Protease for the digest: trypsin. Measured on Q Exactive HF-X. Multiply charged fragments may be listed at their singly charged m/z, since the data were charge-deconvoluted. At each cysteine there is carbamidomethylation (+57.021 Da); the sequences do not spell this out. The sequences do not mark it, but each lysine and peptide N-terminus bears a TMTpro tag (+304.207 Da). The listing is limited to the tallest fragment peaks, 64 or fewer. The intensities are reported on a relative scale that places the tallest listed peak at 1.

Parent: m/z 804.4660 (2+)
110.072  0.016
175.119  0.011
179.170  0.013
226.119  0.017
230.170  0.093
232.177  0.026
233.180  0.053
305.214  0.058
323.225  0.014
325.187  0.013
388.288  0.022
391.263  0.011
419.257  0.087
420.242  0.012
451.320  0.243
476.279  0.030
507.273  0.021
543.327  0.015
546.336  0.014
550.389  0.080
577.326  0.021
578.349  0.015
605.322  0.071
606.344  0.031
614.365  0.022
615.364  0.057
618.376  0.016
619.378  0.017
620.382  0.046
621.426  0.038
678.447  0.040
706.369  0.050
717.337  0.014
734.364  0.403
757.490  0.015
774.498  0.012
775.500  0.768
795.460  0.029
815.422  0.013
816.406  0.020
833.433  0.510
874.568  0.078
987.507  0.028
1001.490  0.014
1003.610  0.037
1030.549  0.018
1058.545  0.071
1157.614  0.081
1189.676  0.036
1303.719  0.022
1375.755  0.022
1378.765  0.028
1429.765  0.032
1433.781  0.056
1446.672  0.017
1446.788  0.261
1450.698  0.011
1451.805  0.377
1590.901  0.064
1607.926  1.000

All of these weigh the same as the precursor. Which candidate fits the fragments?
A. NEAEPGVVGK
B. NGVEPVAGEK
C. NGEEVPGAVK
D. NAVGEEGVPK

Candidate C. Matched b and y ions by option: 4 for A, 5 for B, 16 for C and 4 for D.

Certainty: high, 99%
Labelled peaks:
precursor	1607.926
y5	775.500
b5	833.433
b4	734.364
y1	451.320
b1	419.257
b9	1157.614
y2	550.389
y6	874.568
b8	1058.545
b3	605.322
cleaved tag	305.214
a4	706.369
y4	678.447
y3	621.426
y7	1003.610
y9	1189.676
b2	476.279
precursor-H2O²⁺	795.460
b7	987.507
a3	577.326
b5-NH3	816.406
a8	1030.549
internal PGA	226.119
b4-NH3	717.337
b5-H2O	815.422
internal VPGA	325.187
a1	391.263